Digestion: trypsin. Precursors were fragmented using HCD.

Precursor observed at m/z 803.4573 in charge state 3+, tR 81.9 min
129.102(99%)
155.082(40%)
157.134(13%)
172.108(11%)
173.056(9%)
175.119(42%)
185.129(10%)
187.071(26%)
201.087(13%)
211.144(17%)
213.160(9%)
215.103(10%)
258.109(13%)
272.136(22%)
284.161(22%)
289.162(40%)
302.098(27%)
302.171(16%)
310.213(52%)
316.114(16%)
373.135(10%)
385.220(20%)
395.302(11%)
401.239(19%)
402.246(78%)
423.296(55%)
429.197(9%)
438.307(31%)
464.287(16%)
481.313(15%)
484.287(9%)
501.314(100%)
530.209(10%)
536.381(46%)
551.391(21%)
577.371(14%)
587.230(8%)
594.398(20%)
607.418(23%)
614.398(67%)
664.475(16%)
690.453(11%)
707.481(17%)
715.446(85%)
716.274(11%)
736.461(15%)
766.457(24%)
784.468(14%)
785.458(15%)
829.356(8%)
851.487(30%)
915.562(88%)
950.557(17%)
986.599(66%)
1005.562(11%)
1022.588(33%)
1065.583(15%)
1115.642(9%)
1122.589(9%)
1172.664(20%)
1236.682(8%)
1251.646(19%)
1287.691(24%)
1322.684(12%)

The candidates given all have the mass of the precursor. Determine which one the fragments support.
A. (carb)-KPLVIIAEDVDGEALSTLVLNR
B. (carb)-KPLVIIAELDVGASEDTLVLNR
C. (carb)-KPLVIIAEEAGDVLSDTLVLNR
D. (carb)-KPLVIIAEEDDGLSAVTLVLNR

(carb)-KPLVIIAEDVDGEALSTLVLNR (A). Matched b and y ion counts: 17 for A, 10 for B, 10 for C and 10 for D.

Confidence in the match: very high
Fragment matches: y1 175.119, y2 289.162, y3 402.246, y4 501.314, y5 614.398, y6 715.446, y8 915.562, y9 986.599, y10 1115.642, y11 1172.664, y12 1287.691, b1 172.108, b4 481.313, b5 594.398, b6 707.481, b9 1022.588, b11 1236.682, y2-NH3 272.136, y3-NH3 385.220, y4-NH3 484.287, y7-H2O 784.468, y7-NH3 785.458, b4-NH3 464.287, b5-NH3 577.371, b6-NH3 690.453, b9-NH3 1005.562, int. IA-CO 157.134, int. DG 173.056, int. IA 185.129, int. GE 187.071, int. AE 201.087, int. PL 211.144, int. LV 213.160, int. DV 215.103, int. GEA 258.109, int. LST-H2O 284.161, int. DGE 302.098, int. LST 302.171, int. PLV 310.213, int. AED 316.114, int. DGEA 373.135, int. STLV 401.239, int. PLVI 423.296, int. IAED 429.197, int. PLVII 536.381, int. PLVIIA 607.418